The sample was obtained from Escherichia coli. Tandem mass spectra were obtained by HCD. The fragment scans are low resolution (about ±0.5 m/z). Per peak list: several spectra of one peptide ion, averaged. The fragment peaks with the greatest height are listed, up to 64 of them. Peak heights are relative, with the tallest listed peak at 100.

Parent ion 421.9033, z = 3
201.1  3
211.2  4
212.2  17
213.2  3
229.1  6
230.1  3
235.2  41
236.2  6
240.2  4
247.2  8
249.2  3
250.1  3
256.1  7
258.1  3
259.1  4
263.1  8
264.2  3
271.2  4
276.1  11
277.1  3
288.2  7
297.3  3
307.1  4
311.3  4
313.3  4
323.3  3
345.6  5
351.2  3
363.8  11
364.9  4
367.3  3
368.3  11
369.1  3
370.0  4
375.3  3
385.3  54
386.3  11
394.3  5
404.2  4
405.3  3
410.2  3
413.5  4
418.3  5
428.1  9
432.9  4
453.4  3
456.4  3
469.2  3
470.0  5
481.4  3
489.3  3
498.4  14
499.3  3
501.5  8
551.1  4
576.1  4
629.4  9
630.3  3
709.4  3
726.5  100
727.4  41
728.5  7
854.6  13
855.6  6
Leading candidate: YVM[+15.9949]KPMLPIR (99%)
Modifications: oxidation on M3; Chemical formula: C58H98N14O13S2; Calculated monoisotopic mass: 1262.6879 Da; Backbone bonds with an ion: 7 of 9; Source protein: Chain length determinant protein (wzzB, P76372); Protein positions: 280-289; Species: Escherichia coli
Peaks accounted for:
| m/z | ion |
|---|---|
| 288.2 | y2 |
| 385.3 | y3 |
| 498.4 | y4 |
| 629.4 | y5 |
| 726.5 | y6 |
| 363.8 | y6++ |
| 854.6 | y7 |
| 428.1 | y7++ |
| 501.5 | y8++ |
| 263.1 | b2 |
| 410.2 | b3 |
| 271.2 | y2-NH3 |
| 368.3 | y3-NH3 |
| 235.2 | a2 |
| 369.1 | y3-NH3 isotope |
| 386.3 | y3 isotope |
| 499.3 | y4 isotope |
| 630.3 | y5 isotope |
| 727.4 | y6 isotope |
| 855.6 | y7 isotope |